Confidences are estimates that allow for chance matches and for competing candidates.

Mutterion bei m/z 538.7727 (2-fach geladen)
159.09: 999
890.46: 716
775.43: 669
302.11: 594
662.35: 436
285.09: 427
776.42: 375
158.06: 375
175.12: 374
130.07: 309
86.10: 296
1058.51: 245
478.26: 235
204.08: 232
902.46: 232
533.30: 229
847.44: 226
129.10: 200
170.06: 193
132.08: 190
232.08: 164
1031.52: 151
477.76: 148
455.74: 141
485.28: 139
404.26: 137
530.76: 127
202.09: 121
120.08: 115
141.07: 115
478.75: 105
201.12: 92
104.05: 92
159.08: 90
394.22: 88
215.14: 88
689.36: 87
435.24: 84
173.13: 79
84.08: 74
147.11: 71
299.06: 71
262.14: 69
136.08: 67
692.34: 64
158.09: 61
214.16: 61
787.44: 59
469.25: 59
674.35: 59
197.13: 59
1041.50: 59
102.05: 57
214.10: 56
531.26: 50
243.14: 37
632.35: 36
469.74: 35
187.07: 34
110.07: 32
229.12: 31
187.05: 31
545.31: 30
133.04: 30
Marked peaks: 84.08 (K-NH3 immonium), 86.10 (L/I immonium), 102.05 (E immonium), 158.09 (y1-NH3), 159.09 (W immonium), 175.12 (y1), 201.12 (internal DL-CO), 215.14 (internal LE-CO), 229.12 (internal DL), 243.14 (internal LE), 302.11 (b2), 404.26 (y3), 533.30 (y4), 662.35 (y5), 775.43 (y6), 890.46 (y7)
Matches:
  WDLEETKR (prob. 99%)
Elemental formula: C47H73N13O16
Explained intensity: 44%

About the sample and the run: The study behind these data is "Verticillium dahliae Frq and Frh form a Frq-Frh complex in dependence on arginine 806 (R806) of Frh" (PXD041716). Sampled organism(s): Verticillium dahliae JR2. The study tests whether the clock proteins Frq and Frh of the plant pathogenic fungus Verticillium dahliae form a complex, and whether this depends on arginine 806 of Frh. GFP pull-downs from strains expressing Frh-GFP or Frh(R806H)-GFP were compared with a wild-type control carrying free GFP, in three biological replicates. The sample: strain: JR2; material: mycelium; medium: simulated xylem medium; time: 2 days; extract: GFP pull-down eluate. Proteolysis: trypsin. Instrument: Q Exactive HF. Note that fragments of known charge are reported as if singly charged.